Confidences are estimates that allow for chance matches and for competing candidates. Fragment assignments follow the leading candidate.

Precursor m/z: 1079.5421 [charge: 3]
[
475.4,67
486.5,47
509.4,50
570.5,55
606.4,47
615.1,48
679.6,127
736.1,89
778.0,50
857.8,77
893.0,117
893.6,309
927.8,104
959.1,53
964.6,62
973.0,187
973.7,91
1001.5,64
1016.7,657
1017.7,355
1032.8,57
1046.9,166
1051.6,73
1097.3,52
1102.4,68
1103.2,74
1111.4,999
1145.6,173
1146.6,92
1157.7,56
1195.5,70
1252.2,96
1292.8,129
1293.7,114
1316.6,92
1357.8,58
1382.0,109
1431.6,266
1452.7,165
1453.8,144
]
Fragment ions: y2 +VK(+229.16) (475.4); y3 +M (606.4); y7 (1016.7); y8 +E (1145.6); y9 +F (1292.8); y10 +C(+57.02) (1452.7); b6++ (486.5); b8 +SV (1157.7); b9++ +A (615.1); b10 +E (1357.8); b10++ (679.6); b11++ +I (736.1); b13++ +T(+27.99)N (857.8); b14++ +A (893.0); b15++ +C(+57.02) (973.0); b16++ +F (1046.9); b17++ +E (1111.4); b19++ +PA (1195.5); b20++ +N (1252.2); b21++ +Q (1316.6); b22++ +M (1382.0); b23++ +V (1431.6); y7 isotope (1017.7); y8 isotope (1146.6); y9 isotope (1293.7); y10 isotope (1453.8)
Peptide matches: {"(+229.16)-AYHEQLSVAEIT(+27.99)NAC(+57.02)FEPANQMVK(+229.16)": "85%"}
Modified residues: a TMT 6/10/11-plex tag on the N-terminus, formylation on T12, carbamidomethylation on C15 and a TMT 6/10/11-plex tag on K24; Share of listed intensity explained: 80%; Backbone bonds with an ion: 15 of 23; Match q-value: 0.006; Precursor neutral mass: 3235.604 Da; Order taken from the database: A1-L6, S7-V8, T12-N13, P18-A19

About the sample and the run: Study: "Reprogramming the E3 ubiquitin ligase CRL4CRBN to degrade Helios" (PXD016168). Organism(s): Homo sapiens. The digestion used trypsin. The fragmentation method was CID, and the measurements were made on Orbitrap Fusion Lumos. Fragment tolerance: 0.5 m/z.